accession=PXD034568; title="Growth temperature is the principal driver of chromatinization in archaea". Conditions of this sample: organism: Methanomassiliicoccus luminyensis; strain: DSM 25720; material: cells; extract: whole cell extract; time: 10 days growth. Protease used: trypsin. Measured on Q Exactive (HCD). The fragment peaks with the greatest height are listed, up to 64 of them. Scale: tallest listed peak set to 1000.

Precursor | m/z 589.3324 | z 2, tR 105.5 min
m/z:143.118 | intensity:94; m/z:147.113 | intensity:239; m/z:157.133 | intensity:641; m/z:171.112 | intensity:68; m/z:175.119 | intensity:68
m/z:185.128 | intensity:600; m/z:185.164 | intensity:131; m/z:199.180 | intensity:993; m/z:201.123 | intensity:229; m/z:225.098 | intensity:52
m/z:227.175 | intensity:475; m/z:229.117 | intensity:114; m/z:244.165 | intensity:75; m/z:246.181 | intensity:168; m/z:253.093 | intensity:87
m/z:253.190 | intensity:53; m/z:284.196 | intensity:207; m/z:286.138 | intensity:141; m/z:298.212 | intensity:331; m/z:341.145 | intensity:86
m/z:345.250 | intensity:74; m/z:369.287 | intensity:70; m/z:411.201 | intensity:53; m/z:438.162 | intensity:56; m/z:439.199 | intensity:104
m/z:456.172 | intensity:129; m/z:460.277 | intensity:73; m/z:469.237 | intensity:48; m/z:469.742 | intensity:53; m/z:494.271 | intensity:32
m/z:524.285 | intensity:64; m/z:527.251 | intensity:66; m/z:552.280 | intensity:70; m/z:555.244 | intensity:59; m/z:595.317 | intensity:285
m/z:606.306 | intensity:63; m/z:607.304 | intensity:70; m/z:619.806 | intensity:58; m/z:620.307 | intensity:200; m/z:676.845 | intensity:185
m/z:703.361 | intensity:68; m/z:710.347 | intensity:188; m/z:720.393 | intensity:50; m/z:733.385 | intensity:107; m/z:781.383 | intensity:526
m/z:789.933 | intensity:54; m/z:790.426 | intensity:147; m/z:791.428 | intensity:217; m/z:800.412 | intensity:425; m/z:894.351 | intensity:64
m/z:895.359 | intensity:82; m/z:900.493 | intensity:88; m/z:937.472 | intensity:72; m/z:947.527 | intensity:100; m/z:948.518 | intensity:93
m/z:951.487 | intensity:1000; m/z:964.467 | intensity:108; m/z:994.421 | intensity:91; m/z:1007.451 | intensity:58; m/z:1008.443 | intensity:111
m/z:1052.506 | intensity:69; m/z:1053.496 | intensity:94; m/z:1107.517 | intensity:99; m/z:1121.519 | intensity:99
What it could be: {"LIGIADTTFAR": "50%", "IIGIADTTFAR": "50%"}
Precursor neutral mass: 1176.650 Da
What each peak is under the best match:
y1	175.119
a2	199.180
b2	227.175
b3	284.196
y4	494.271
y5	595.317
y6	710.347
y7	781.383
y9	951.487